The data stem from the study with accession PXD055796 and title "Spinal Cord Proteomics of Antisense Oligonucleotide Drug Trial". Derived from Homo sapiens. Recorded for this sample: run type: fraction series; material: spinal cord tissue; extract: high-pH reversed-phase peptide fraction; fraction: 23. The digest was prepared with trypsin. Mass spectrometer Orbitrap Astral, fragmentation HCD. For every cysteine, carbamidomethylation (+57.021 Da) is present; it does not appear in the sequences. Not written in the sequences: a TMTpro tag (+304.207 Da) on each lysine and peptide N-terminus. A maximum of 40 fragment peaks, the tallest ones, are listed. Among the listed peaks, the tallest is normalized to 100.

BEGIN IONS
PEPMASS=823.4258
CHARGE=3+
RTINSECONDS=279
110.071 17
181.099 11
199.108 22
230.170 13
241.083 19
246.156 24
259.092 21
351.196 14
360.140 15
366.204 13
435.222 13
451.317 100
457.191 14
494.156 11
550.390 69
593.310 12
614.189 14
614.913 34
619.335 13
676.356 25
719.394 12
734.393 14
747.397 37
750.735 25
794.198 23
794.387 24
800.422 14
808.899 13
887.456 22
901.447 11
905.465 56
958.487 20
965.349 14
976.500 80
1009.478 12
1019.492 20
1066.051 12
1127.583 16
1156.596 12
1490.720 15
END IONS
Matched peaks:
181.099 → internal PT-H2O
199.108 → internal PT
241.083 → internal EE-H2O
259.092 → internal EE
360.140 → internal TEE
451.317 → y1
457.191 → internal PTEE
550.390 → y2
619.335 → b3
676.356 → b4
747.397 → b5
800.422 → b6-H2O
887.456 → b7-H2O
905.465 → b7
958.487 → b8-H2O
976.500 → b8
1156.596 → b10-H2O
Peptide candidates:
1. QADGAASAPTEEEEEVVK (confidence 0.90)
PTMs: only the fixed ones; Formula: C92[13C]14H172N22[15N]4O40; Share of listed intensity explained: 59%; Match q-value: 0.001; Protein match: FERM, ARHGEF and pleckstrin domain-containing protein 1 (FARP1, Q9Y4F1); Residues: 439-456; Stretches of unproven order: Q1-D3, A6-S7, P9-V16